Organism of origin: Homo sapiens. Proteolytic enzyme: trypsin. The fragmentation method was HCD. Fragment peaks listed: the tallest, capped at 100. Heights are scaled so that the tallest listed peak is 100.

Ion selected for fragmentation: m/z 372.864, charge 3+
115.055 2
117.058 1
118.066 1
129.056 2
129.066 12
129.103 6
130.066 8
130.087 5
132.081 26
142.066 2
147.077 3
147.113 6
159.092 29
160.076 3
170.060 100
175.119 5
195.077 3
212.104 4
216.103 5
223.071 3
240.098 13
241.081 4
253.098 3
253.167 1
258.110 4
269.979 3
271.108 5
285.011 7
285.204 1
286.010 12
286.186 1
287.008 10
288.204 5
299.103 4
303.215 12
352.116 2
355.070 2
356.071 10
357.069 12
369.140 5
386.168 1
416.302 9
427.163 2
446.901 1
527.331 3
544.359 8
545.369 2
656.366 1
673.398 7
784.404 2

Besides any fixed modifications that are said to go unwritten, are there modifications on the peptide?
No reportable modification.

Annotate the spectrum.
y1-18 129.103; y1-17 130.087; y1 147.113; W immonium 159.092; y2-18 285.204; y2-17 286.186; y2 303.215; internal QEQ 386.168; y3 416.302; b3-17 427.163; y4-17 527.331; y4 544.359; y5 673.398

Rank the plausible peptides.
{"WEQEQIRK": "99%"}

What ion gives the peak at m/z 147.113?
Assignment for m/z 147.113: y1, i.e. the last residue (K), charge 1+.

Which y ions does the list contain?
y1, y2, y3, y4 and y5.